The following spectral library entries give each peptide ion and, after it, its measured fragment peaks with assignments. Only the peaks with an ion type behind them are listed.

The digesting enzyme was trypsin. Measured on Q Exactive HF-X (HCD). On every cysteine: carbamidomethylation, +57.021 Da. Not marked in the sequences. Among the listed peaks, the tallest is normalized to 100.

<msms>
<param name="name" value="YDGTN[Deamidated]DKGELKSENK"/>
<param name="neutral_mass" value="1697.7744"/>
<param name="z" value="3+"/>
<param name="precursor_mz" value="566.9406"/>
<mass>129.104 130.088 136.078 147.115 244.132 251.106 261.159 279.102 336.124 359.712 389.137 474.242 477.238 516.796 560.938 574.310 605.336 622.816 623.316 631.824 682.350 701.853 710.859 718.420 759.370 768.374 887.463 904.483 1032.586</mass>
<h>15 2 100 3 3 24 11 22 4 5 2 5 10 8 9 21 4 3 4 19 7 10 43 3 11 36 2 6 2</h>
<assignment>"y1-H2O" "y1-NH3" "imm. Y" "y1" "y2-NH3" "a2" "y2" "b2" "b3" "y6++" "internal-DGTN[Deamidated]" "y13+++" "y4" "y9++" "prec-H2O+++" "y10++" "y5" "y11-H2O++" "y11-NH3++" "y11++" "y12++" "y13-H2O++" "y13++" "y6" "y14-H2O++" "y14++" "y8-NH3" "y8" "y9"</assignment>
</msms>
How sure: fairly confident
Alternative assignments: YDGTN[Deamidated]DKGEIKSENK (doubtful)

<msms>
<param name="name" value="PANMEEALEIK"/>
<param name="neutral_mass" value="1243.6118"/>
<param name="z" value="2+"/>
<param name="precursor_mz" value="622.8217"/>
<mass>129.104 141.104 147.115 169.100 260.200 283.144 702.412 831.455 962.501 1076.548 1147.584</mass>
<h>43 100 57 82 40 68 22 28 30 57 41</h>
<assignment>"y1-H2O" "a2" "y1" "b2" "y2" "b3" "y6" "y7" "y8" "y9" "y10"</assignment>
</msms>
How sure: confident

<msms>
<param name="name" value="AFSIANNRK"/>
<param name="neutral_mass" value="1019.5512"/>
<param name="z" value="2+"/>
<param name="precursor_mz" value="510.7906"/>
<mass>120.083 129.104 147.115 173.131 191.121 201.126 207.116 219.116 235.111 288.138 301.676 303.217 306.149 358.219 392.730 401.224 401.736 417.263 456.239 466.267 475.270 501.784 514.279 531.307 585.319 602.345 698.405 715.431 784.451 785.438 802.464</mass>
<h>75 3 2 26 100 8 3 45 5 26 7 2 31 12 6 5 38 4 3 3 20 5 4 27 10 88 3 29 3 10 94</h>
<assignment>"imm. F" "y1-H2O" "y1" "internal-SI-CO" "a2" "internal-SI" "internal-FS-CO" "b2" "internal-FS" "b3-H2O" "y5++" "y2" "b3" "y6++" "y7-H2O++" "b4-H2O" "y7++" "y3" "internal-ANNR" "y8-H2O++" "y8++" "prec-H2O++" "y4-NH3" "y4" "y5-NH3" "y5" "y6-NH3" "y6" "y7-H2O" "y7-NH3" "y7"</assignment>
</msms>
How sure: confident